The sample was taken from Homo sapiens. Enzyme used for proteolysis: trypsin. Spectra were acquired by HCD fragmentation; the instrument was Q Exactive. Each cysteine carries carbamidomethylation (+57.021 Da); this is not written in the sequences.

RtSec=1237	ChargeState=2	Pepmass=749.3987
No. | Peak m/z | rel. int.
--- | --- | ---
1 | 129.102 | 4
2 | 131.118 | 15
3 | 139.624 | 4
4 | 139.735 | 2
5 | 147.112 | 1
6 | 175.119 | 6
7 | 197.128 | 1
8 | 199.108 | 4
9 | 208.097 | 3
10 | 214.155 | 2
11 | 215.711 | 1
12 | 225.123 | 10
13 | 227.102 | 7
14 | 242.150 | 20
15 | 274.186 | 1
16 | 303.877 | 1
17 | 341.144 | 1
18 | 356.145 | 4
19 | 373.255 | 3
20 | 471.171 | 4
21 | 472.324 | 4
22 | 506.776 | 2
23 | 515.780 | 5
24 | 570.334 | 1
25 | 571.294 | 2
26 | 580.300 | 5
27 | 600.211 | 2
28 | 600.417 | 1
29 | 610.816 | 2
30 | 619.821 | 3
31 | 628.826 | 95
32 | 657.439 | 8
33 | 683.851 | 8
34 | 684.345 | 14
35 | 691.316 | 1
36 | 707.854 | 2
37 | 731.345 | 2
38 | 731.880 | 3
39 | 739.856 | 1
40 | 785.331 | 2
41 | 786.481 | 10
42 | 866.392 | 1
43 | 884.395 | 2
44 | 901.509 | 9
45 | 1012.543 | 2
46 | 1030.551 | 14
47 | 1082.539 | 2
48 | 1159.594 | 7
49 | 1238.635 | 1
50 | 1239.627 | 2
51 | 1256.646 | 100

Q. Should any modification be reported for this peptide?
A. Negative.

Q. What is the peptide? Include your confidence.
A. IQPEEDEGKVVVR
ID confidence: near certain, 99%

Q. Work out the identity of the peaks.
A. [(175.119, "y1"), (199.108, "internal PE-CO"), (214.155, "a2"), (225.123, "b2-NH3"), (227.102, "internal PE"), (242.150, "b2"), (274.186, "y2"), (356.145, "internal PEE"), (373.255, "y3"), (471.171, "internal PEED"), (472.324, "y4"), (506.776, "y9-H2O++"), (515.780, "y9++"), (571.294, "y10-H2O++"), (580.300, "y10++"), (600.211, "internal PEEDE"), (600.417, "y5"), (619.821, "y11-H2O++"), (628.826, "y11++"), (657.439, "y6"), (683.851, "y12-H2O++"), (684.345, "y12-NH3++"), (786.481, "y7"), (901.509, "y8"), (1012.543, "y9-H2O"), (1030.551, "y9"), (1159.594, "y10"), (1238.635, "y11-H2O"), (1239.627, "y11-NH3"), (1256.646, "y11")]

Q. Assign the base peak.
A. The signal at m/z 1256.646 is annotated y11: the last 11 residues (PEEDEGKVVVR), charge 1+.

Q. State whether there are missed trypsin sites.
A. 1, C-terminal to K9.